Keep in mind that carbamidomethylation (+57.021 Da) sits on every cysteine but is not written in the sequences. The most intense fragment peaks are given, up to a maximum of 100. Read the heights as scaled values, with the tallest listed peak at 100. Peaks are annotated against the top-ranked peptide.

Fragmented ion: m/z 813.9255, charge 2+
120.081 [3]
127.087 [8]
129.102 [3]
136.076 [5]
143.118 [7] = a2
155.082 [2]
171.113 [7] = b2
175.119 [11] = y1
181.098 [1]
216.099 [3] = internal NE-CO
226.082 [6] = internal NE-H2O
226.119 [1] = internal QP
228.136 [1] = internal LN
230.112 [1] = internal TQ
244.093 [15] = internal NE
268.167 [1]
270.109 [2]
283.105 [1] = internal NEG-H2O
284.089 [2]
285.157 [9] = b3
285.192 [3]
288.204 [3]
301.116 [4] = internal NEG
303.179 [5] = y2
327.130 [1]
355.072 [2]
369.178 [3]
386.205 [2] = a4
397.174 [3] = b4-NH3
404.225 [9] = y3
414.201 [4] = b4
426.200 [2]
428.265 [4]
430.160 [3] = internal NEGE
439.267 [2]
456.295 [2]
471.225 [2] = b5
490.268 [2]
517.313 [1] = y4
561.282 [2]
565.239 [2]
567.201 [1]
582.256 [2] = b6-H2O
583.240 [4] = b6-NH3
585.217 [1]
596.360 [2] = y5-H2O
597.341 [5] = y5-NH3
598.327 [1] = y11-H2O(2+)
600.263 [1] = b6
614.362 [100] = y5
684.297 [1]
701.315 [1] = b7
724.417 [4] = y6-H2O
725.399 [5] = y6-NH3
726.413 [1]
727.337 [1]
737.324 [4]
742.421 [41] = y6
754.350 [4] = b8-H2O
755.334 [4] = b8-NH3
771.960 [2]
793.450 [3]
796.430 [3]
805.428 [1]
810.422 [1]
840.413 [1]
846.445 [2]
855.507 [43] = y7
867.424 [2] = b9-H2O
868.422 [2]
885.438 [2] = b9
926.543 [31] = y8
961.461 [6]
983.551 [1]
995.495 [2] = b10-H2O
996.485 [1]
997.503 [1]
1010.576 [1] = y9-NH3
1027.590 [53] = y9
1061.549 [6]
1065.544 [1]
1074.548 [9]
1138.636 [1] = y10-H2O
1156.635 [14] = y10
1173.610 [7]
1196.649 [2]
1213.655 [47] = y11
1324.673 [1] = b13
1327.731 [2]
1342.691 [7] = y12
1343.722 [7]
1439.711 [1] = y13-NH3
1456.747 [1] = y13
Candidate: GLNEGETALQPLTQR [very strong, 99%]
Modified residues: none | Calculated monoisotopic mass: 1625.8373 Da | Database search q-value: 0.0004 | Measured neutral mass: 1625.836 Da | Order not fixed by the main ion series: G1-L2

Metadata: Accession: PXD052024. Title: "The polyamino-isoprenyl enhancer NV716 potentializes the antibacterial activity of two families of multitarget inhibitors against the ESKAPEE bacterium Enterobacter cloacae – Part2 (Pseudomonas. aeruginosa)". This sample is of Pseudomonas aeruginosa BWHPSA046 origin. The protease used was trypsin. Acquisition instrument: Q Exactive Plus. Multiply charged fragments may be listed at their singly charged m/z, since the data were charge-deconvoluted.